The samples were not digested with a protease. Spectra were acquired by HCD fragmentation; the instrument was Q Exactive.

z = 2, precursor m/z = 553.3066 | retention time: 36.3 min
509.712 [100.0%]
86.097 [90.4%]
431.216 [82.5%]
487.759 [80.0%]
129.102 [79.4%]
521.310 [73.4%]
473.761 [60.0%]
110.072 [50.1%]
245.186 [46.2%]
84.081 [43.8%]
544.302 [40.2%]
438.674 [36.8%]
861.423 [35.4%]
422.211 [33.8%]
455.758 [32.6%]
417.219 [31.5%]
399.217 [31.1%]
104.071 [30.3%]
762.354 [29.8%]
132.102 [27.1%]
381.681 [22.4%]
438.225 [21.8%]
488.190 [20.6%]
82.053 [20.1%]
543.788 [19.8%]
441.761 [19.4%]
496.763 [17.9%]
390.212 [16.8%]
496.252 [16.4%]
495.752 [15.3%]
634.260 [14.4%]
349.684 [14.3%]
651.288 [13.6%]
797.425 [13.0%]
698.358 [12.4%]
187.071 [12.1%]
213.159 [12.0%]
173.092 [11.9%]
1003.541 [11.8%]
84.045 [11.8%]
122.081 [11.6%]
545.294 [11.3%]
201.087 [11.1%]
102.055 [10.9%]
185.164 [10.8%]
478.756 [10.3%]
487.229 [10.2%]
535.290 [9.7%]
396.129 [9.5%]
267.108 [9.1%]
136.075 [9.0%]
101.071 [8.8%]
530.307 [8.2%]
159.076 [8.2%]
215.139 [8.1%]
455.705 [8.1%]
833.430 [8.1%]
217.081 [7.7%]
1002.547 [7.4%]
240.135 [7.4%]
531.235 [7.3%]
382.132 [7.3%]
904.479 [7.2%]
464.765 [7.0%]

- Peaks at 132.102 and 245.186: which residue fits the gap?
  Delta = 113.084; match: leucine or isoleucine (L/I) (residue mass 113.084).

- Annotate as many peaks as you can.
  132.10 is y1+, 245.19 is y2+, 217.08 is b2+, 487.23 is b4+, 634.26 is b5+, 762.35 is b6+, 381.68 is b6++, 861.42 is b7+, 431.22 is b7++, 487.76 is b8++, 698.36 is b6-CH4SO+, 797.43 is b7-CH4SO+, 422.21 is b7-H2O++, 478.76 is b8-H2O++, 833.43 is a7+, 521.31 is parent-CH4SO++, 544.30 is parent-H2O++, 84.05 is imm E-H2O, 84.08 is imm K-NH3, 86.10 is imm L/I, 102.06 is imm E

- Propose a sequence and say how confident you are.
  SERNM[+15.9949]KVLL
Confidence: confident, 99%